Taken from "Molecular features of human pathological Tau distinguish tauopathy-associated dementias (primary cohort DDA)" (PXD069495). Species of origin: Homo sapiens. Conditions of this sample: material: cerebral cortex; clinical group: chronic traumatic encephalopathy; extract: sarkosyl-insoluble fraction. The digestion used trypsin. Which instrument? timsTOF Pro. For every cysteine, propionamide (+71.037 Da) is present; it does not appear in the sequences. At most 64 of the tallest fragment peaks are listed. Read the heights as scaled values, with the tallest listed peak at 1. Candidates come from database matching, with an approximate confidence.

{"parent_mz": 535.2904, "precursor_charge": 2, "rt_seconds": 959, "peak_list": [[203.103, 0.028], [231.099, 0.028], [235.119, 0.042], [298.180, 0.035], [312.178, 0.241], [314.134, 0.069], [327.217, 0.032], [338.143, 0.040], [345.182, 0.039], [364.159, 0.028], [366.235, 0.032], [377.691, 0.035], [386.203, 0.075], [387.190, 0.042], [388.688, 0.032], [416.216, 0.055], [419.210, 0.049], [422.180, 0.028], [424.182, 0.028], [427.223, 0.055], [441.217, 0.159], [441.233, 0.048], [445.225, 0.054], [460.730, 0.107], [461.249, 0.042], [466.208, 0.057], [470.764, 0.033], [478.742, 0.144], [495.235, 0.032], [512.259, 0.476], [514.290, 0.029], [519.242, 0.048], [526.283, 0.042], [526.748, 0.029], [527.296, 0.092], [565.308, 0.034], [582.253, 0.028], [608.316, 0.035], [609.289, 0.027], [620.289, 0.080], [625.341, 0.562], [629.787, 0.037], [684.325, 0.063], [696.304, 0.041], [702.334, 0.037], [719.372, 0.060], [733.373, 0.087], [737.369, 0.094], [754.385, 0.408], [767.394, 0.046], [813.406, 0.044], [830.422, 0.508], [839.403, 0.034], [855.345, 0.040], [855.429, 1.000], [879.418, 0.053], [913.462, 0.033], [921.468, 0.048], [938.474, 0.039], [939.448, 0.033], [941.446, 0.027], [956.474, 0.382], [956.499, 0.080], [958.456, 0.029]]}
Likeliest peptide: ITTELAEHR (high)
Calculated mass: 1068.5564 Da
Bond coverage: 7 of 8
From protein: PH and SEC7 domain-containing protein 3 (PSD3, Q9NYI0)
Position in protein: 943-951
Organism: Homo sapiens
Peptide ends: one end was not made by the enzyme
Residues the ladder does not order: H8-R9
Peak assignments: internal TT (203.10), internal TE (231.10), b3-H2O+ (298.18), y2+ (312.18), internal AEH (338.14), y6++ (377.69), y7-H2O++ (419.21), b4-H2O+ (427.22), y3+ (441.22), b4+ (445.23), y8++ (478.74), y4-NH3+ (495.24), y4+ (512.26), p-H2O++ (526.28), y5-NH3+ (608.32), y5+ (625.34), y6-NH3+ (737.37), y6+ (754.39), y7+ (855.43), y8-H2O+ (938.47), y8-NH3+ (939.45), y8+ (956.47)